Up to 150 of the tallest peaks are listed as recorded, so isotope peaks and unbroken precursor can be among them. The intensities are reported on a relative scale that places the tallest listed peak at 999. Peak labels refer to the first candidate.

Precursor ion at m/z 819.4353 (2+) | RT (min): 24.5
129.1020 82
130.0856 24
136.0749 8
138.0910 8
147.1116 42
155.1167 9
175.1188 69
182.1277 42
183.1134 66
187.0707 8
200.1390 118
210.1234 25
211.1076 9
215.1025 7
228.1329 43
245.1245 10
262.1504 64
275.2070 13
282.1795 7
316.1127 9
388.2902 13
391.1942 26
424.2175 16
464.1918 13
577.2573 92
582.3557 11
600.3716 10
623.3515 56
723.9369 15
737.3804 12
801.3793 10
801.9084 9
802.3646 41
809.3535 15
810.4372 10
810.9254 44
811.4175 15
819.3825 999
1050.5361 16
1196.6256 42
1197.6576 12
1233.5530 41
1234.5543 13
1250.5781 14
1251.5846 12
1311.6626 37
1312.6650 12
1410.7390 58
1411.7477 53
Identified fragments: 129.10 -> y1-H2O, 130.09 -> y1-NH3, 136.07 -> imm(Y), 147.11 -> y1, 200.14 -> a2, 210.12 -> b2-H2O, 211.11 -> b2-NH3, 215.10 -> internal-VD, 228.13 -> b2, 275.21 -> y2, 388.29 -> y3, 424.22 -> b4-H2O, 582.36 -> y5-H2O, 600.37 -> y5, 737.38 -> b12-H2O++, 810.44 -> precursor-H2O++, 810.93 -> precursor-NH3++, 1196.63 -> y9, 1233.55 -> b10-NH3, 1234.55 -> b10-NH3 iso1, 1250.58 -> b10, 1251.58 -> b10 iso1, 1311.66 -> y10, 1312.67 -> y10 iso1, 1410.74 -> y11, 1411.75 -> y11 iso1
Sequences that fit:
#1 QVVDNYYRPDLKK | confident
Elemental formula: C74H116N20O22
Calculated mass: 1636.8573 Da
Precursor mass error: -0.8 ppm
Bond coverage: 7 of 12
Residues the ladder does not order: Q1-V2, N5-R8, P9-D10

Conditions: Sample organism: Arabidopsis thaliana. The study looks for proteins that interact with the cellulose synthase complex in Arabidopsis. It uses GFP-Trap co-immunoprecipitation from seedlings expressing YFP-CESA6 as bait, with a plasma membrane marker, LTi6b-GFP, as the control, followed by LC-MS/MS. Sample conditions: material: seedlings; genotype: expressing LTi6b-GFP; treatment: control bait LTi6b-GFP; time: 10 days old; extract: GFP-Trap immunoprecipitation, on-bead trypsin digest. Digestion was done with trypsin. Which instrument and fragmentation? Q Exactive and HCD.